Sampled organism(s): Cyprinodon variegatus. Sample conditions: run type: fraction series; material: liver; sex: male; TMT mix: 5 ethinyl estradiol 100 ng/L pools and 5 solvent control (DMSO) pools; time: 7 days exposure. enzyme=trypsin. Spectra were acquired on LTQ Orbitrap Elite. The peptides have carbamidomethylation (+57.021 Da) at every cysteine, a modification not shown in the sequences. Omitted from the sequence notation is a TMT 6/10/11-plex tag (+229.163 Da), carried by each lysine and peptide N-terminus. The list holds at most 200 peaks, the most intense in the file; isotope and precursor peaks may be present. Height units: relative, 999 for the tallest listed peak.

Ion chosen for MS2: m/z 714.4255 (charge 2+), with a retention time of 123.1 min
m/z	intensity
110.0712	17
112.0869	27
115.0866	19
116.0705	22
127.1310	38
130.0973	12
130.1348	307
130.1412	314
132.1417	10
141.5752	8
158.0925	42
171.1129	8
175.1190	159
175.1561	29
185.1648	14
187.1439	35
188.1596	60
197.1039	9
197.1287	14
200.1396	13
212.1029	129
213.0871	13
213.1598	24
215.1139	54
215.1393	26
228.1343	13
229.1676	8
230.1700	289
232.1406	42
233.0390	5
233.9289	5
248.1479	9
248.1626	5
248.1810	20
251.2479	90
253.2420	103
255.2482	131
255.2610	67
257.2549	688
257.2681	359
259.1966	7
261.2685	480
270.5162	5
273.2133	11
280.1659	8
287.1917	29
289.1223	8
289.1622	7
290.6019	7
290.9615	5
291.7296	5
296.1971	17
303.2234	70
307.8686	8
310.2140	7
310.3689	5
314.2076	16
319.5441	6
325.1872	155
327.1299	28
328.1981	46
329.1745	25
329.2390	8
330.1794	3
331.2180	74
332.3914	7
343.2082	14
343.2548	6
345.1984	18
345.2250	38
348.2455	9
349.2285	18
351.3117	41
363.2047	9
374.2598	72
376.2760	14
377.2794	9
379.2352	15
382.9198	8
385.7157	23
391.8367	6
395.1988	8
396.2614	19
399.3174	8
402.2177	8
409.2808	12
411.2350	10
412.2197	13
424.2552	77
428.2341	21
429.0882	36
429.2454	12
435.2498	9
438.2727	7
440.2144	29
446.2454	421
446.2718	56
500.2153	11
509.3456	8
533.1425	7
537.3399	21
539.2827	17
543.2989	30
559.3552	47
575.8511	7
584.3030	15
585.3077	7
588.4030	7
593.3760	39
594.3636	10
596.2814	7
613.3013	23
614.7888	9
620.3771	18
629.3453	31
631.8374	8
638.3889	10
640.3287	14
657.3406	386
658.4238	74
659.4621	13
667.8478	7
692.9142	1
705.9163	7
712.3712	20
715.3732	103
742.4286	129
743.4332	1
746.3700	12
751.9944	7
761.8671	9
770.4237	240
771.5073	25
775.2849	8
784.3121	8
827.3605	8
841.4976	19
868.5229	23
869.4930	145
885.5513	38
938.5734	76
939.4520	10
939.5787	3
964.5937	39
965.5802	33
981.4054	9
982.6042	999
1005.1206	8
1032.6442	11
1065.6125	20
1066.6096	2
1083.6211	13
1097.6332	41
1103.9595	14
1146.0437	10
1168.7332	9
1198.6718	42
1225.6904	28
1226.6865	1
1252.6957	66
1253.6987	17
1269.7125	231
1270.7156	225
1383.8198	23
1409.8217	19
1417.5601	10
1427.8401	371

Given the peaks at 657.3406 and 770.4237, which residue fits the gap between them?
Observed difference: 113.0831. Matching residue: leucine or isoleucine (L/I). Residue mass: 113.0841.

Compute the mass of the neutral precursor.
1426.836 Da = 2 × (m/z − 1.00728).

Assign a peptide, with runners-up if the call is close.
TDPNIVLTLGR (0.99)

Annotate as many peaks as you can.
175.1190 is y1, 232.1406 is y2, 345.2250 is y3, 446.2718 is y4, 559.3552 is y5, 658.4238 is y6, 771.5073 is y7, 885.5513 is y8, 982.6042 is y9, 1097.6332 is y10, 331.2180 is b1, 446.2454 is b2, 543.2989 is b3, 657.3406 is b4, 770.4237 is b5, 869.4930 is b6, 1083.6211 is b8, 158.0925 is y1-NH3, 215.1139 is y2-NH3, 328.1981 is y3-NH3, 429.2454 is y4-NH3, 868.5229 is y8-NH3, 964.5937 is y9-H2O, 965.5802 is y9-NH3, 428.2341 is b2-H2O, 1065.6125 is b8-H2O, 303.2234 is a1, 629.3453 is a4, 742.4286 is a5, 841.4976 is a6, 705.9163 is parent-NH3++, 1427.8401 is parent, 171.1129 is LG internal, 185.1648 is IV-CO internal, 187.1439 is LT-CO internal, 197.1287 is LT-H2O internal, 200.1396 is NI-CO internal, 212.1029 is PN internal, 213.0871 is DP internal, 213.1598 is IV internal, 215.1393 is LT internal, 228.1343 is NI internal, 296.1971 is VLT-H2O internal, 314.2076 is VLT internal, 325.1872 is PNI internal, 327.1299 is DPN internal, 424.2552 is PNIV internal, 440.2144 is DPNI internal, 537.3399 is PNIVL internal, 638.3889 is PNIVLT internal, 112.0869 is immonium R-NH3, 230.1700 is whole tag, 127.1310 is reporter, 130.1348 is reporter, 130.1412 is reporter, 743.4332 is a5 13C, 1066.6096 is b8-H2O 13C

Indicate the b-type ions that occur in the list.
b1, b2, b3, b4, b5, b6 and b8.

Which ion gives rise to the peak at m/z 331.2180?
Ion b1 is the peak at m/z 331.2180: the first residue (T), charge 1+.

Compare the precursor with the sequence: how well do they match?
A theoretical m/z of 714.4246 puts the error at +1.2 ppm.